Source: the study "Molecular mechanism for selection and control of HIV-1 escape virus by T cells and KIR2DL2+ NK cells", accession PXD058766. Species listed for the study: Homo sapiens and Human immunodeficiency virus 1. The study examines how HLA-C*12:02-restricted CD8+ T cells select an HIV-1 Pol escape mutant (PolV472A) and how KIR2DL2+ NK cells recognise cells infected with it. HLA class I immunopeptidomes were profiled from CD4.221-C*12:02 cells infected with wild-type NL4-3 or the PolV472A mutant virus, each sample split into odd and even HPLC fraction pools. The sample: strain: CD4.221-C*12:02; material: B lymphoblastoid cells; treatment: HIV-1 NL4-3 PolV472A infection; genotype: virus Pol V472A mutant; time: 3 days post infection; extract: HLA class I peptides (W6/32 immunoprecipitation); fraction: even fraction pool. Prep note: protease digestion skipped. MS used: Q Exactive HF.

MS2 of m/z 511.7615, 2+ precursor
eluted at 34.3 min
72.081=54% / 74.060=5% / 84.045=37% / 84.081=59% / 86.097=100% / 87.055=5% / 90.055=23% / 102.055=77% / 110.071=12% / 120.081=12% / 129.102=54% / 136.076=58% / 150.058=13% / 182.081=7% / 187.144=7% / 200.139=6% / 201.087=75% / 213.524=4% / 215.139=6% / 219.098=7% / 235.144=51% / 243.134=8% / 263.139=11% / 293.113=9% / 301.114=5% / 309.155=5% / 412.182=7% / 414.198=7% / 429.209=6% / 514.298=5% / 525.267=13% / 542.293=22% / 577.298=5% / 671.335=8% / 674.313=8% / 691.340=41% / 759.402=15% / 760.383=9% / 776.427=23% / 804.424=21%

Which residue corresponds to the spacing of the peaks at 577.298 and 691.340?
Subtraction gives 114.042, which matches the residue mass of asparagine (N) (114.043).

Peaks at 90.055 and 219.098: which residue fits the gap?
For a gap of 129.043, the match is glutamate (E), with residue mass 129.043.

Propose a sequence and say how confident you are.
YVKGENLEA
Estimated probability: 0.99
Runners-up: nothing close

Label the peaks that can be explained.
90.055 → y1
219.098 → y2
760.383 → y7
263.139 → b2
577.298 → b5
691.340 → b6
804.424 → b7
201.087 → y2-H2O
674.313 → b6-NH3
235.144 → a2
776.427 → a7
215.139 → internal-LE-CO
243.134 → internal-LE
301.114 → internal-GEN
414.198 → internal-GENL
429.209 → internal-KGEN
72.081 → imm V
84.045 → imm E-H2O
84.081 → imm K-NH3
86.097 → imm L/I
87.055 → imm N
102.055 → imm E
136.076 → imm Y